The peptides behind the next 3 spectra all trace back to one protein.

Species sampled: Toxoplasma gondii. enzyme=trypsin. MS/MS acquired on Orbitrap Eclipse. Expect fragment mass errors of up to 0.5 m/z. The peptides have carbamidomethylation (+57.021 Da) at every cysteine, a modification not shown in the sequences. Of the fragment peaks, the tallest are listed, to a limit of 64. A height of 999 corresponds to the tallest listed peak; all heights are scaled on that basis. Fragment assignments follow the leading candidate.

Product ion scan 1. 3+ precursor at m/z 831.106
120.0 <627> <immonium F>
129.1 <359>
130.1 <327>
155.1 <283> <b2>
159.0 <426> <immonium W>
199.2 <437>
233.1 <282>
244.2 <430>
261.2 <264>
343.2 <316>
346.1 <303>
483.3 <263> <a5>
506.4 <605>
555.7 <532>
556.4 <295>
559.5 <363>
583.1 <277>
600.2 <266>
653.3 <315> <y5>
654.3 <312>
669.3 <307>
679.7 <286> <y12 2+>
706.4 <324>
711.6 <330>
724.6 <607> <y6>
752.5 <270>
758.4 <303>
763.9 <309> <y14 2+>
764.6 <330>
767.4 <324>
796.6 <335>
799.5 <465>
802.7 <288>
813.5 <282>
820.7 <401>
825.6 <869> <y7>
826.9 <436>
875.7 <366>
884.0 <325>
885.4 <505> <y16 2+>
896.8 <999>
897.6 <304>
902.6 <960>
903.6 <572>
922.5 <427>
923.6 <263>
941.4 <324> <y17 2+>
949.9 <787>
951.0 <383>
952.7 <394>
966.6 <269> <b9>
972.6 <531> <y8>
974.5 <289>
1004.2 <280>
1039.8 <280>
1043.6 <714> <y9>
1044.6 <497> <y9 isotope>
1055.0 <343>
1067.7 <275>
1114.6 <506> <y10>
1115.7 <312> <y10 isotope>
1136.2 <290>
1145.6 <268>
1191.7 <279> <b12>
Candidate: GPLNEVLKDPAGWAAFTAYNTKK (99%)

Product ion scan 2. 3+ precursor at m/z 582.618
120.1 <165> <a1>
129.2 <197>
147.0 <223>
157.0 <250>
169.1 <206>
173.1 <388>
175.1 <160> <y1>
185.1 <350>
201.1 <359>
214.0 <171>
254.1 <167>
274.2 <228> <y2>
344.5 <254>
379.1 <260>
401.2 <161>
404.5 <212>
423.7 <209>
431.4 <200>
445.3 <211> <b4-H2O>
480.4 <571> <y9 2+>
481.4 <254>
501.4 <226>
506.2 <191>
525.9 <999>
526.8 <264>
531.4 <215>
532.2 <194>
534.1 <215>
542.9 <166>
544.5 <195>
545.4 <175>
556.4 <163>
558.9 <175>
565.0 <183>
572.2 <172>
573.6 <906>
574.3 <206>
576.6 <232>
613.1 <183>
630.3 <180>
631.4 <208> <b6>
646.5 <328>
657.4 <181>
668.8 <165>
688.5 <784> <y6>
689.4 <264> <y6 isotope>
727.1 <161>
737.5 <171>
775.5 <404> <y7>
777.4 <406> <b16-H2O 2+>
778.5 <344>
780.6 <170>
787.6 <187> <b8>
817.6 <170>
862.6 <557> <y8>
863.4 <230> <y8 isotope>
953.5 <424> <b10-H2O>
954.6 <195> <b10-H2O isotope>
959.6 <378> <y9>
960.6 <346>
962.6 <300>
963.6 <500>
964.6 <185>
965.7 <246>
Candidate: M(+15.99)VSEAPGVPSSPSTEVR (99%)

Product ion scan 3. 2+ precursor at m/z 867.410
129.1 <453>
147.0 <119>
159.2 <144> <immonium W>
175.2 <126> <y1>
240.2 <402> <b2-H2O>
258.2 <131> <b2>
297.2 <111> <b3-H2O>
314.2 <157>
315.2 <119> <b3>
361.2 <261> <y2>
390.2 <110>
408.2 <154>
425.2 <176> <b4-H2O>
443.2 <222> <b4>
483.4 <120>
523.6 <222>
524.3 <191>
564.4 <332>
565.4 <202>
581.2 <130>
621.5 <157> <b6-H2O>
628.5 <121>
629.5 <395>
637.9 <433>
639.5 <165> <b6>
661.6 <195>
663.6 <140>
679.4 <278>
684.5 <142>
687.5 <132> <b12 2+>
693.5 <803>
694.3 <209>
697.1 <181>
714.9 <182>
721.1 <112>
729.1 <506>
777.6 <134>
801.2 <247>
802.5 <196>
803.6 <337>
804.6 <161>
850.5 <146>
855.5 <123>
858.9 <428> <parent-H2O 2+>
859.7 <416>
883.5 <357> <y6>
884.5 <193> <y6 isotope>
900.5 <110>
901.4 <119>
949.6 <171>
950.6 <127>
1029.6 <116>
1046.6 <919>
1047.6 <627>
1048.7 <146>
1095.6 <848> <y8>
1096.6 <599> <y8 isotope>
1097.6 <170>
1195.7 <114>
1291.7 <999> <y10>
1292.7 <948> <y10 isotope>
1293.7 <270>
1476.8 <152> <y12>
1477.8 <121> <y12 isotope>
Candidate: EKGQPVPDTYEEWR (99%)

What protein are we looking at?
Uncharacterized protein (TGME49_275650, S8GTL7).

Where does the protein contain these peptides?
MVSEAPGVPSSPSTEVR (16-32), EKGQPVPDTYEEWR (121-134), GPLNEVLKDPAGWAAFTAYNTKK (267-289).

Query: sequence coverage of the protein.
6% of the sequence (54 out of 877 residues).